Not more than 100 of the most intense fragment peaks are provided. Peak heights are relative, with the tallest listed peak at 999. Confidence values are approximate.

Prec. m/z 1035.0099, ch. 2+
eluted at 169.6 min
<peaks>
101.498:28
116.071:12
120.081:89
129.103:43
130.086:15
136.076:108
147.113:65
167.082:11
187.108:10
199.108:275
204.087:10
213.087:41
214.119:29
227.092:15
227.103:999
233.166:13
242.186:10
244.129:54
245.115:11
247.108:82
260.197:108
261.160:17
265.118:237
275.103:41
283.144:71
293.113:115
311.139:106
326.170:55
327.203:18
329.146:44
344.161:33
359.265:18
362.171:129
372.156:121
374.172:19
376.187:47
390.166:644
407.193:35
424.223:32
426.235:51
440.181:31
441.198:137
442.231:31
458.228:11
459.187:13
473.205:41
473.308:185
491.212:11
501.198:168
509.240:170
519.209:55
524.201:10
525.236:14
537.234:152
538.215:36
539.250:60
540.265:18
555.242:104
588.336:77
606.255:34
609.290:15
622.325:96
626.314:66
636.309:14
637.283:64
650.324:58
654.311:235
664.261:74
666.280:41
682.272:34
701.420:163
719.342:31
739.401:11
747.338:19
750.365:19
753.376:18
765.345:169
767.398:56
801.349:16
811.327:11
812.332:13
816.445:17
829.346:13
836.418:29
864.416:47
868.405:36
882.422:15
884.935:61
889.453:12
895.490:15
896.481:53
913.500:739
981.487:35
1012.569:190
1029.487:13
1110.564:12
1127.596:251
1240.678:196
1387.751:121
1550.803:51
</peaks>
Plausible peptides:
* EYPEYFLDVPDLDNVIK [0.99]
Mods: none | Elemental formula: C97H141N19O31 | Calculated monoisotopic mass: 2068.0041 Da | Share of listed intensity explained: 83% | Bond coverage: 15 of 16 | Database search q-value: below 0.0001 | Species: Homo sapiens | Termini: one end was not made by the enzyme | Order taken from the database: E1-Y2
Peak labels:
120.08,imm. F
129.10,y1-H2O
130.09,y1-NH3
136.08,imm. Y
147.11,y1
199.11,PE-CO internal
213.09,PD internal
214.12,NV internal
227.10,PE internal
233.17,FL-CO internal
242.19,y2-H2O
260.20,y2
261.16,FL internal
265.12,a2
275.10,b2-H2O
283.14,YF-CO internal
293.11,b2
311.14,YF internal
326.17,PDL internal
327.20,NVI internal
329.15,DNV internal
359.27,y3
362.17,a3
372.16,b3-H2O
376.19,FLD internal
390.17,b3
424.22,YFL internal
440.18,EYF internal
441.20,PDLD internal
442.23,LDNV internal
473.31,y4
491.21,a4
501.20,b4-H2O
519.21,b4
537.23,PEYF internal
539.25,YFLD internal
555.24,PDLDN internal
588.34,y5
654.31,PDLDNV internal
664.26,b5-H2O
682.27,b5
701.42,y6
765.35,PEYFLD internal
767.40,y13-NH3²⁺
801.35,a6
811.33,b6-H2O
816.45,y7
829.35,b6
895.49,y8-H2O
896.48,y8-NH3
913.50,y8
1012.57,y9
1110.56,y10-NH3
1127.60,y10
1240.68,y11
1387.75,y12
1550.80,y13

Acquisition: Derived from Homo sapiens. Recorded for this sample: material: brain microvessels; extract: tryptic peptides (FASP). Protease used: trypsin. Instrument and fragmentation method: Q Exactive HF, HCD.